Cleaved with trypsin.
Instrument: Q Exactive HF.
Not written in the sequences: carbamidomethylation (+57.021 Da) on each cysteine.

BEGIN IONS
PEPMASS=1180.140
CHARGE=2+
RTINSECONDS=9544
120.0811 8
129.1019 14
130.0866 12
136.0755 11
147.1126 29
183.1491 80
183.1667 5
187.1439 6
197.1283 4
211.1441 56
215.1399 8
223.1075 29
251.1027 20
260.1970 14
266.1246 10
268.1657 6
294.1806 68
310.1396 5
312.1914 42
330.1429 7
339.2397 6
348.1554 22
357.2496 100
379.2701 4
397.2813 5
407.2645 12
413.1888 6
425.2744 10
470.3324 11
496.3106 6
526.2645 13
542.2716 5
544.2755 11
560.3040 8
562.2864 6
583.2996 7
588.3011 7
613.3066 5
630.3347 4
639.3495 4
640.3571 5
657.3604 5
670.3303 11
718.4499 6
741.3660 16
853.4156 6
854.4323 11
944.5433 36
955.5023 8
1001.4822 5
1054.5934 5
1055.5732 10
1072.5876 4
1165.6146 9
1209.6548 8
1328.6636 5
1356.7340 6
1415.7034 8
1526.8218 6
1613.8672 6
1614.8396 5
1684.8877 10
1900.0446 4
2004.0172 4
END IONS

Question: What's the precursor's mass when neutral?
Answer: Neutral mass = 2 × (m/z − 1.00728) = 2358.265 Da.

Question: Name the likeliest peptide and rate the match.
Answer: SYPITIASGLFHQPETFLPLK
Match confidence: almost certain, 99%

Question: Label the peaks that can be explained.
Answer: 147.1126 -> y1+ | 260.1970 -> y2+ | 357.2496 -> y3+ | 470.3324 -> y4+ | 718.4499 -> y6+ | 944.5433 -> y8+ | 1209.6548 -> y10+ | 1356.7340 -> y11+ | 1526.8218 -> y13+ | 1613.8672 -> y14+ | 1684.8877 -> y15+ | 251.1027 -> b2+ | 348.1554 -> b3+ | 562.2864 -> b5+ | 129.1019 -> y1-H2O+ | 130.0866 -> y1-NH3+ | 339.2397 -> y3-H2O+ | 1054.5934 -> y9-H2O+ | 1055.5732 -> y9-NH3+ | 330.1429 -> b3-H2O+ | 544.2755 -> b5-H2O+ | 657.3604 -> b6-H2O+ | 223.1075 -> a2+ | 183.1491 -> int. PI-CO | 187.1439 -> int. IT-CO | 197.1283 -> int. IT-H2O | 211.1441 -> int. PI | 215.1399 -> int. IT | 266.1246 -> int. HQ | 294.1806 -> int. PIT-H2O | 312.1914 -> int. PIT | 425.2744 -> int. PITI | 496.3106 -> int. PITIA | 588.3011 -> int. PETFL | 120.0811 -> Imm-F | 136.0755 -> Imm-Y